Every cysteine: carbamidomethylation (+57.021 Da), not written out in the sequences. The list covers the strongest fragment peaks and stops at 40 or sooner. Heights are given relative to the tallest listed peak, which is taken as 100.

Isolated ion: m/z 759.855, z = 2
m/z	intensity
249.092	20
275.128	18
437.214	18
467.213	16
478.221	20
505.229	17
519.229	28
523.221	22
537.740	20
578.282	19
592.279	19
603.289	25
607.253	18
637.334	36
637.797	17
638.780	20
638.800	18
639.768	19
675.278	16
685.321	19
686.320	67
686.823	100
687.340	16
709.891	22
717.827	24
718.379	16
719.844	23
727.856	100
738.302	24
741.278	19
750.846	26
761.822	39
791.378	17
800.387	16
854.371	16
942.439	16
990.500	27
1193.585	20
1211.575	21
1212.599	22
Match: FPGYGM[+15.9949]NVQQHPK (prob. 0.55)
Annotation: 637.334 (y5) | 637.797 (y11^2+) | 686.320 (y12^2+) | 686.823 (y12^2+ iso1) | 750.846 (prec-H2O^2+)

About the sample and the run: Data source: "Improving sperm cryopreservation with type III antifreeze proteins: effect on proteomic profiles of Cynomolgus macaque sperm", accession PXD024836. Sample details: organism: Macaca fascicularis; material: sperm. Proteolytic enzyme: trypsin. Source instrument: timsTOF Pro.